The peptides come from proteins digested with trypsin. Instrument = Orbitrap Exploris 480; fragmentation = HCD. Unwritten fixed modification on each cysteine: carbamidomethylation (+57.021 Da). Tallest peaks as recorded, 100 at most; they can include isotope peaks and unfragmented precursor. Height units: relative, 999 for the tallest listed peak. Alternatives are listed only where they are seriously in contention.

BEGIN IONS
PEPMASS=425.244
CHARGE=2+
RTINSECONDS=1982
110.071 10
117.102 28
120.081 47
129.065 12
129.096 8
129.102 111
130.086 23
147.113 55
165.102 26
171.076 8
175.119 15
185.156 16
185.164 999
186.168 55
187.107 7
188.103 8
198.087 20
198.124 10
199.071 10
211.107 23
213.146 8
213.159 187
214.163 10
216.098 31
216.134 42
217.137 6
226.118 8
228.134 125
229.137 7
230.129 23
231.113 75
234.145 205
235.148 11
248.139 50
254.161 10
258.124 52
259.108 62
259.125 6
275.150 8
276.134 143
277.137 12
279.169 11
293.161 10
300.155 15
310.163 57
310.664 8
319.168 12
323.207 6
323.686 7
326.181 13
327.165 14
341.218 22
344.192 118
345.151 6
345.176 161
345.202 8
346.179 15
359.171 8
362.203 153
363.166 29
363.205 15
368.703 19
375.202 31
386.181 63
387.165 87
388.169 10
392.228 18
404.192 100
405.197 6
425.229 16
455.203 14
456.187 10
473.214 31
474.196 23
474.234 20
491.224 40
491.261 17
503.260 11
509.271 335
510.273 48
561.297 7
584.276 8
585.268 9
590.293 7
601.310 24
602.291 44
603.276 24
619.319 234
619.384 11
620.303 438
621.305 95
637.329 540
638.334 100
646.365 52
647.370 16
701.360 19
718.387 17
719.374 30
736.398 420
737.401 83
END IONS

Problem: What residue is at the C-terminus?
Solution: The residue is lysine (K).

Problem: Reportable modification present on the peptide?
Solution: No modifications to list.

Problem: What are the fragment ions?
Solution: 147.113 is y1 +K, 234.145 is y2 +S, 362.203 is y3 +Q, 509.271 is y4 +F, 637.329 is y5 +Q, 319.168 is y5^2+, 736.398 is y6 +V, 368.703 is y6^2+, 213.159 is b2 +IV, 341.218 is b3 +Q, 129.102 is y1-18, 130.086 is y1-17, 216.134 is y2-18, 344.192 is y3-18, 345.176 is y3-17, 491.261 is y4-18, 619.319 is y5-18, 620.303 is y5-17, 310.163 is y5-18^2+, 718.387 is y6-18, 719.374 is y6-17, 323.207 is b3-18, 185.164 is a2, 188.103 is internal QS-28, 198.087 is internal QS-18, 216.098 is internal QS, 228.134 is internal VQ, 248.139 is internal QF-28, 276.134 is internal QF, 363.166 is internal FQS, 375.202 is internal VQF, 404.192 is internal QFQ, 491.224 is internal QFQS, 503.260 is internal VQFQ, 120.081 is Imm-F, 186.168 is a2 isotope, 214.163 is b2 isotope, 217.137 is y2-18 isotope, 229.137 is internal VQ isotope, 235.148 is y2 isotope, 277.137 is internal QF isotope, 310.664 is y5-18^2+ isotope, 346.179 is y3-17 isotope, 363.205 is y3 isotope, 405.197 is internal QFQ isotope, 510.273 is y4 isotope, 621.305 is y5-17 isotope, 638.334 is y5 isotope, 737.401 is y6 isotope

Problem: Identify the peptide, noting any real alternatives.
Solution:
1. IVQFQSK [99%]

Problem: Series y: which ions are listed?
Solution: y1, y2, y3, y4, y5 and y6.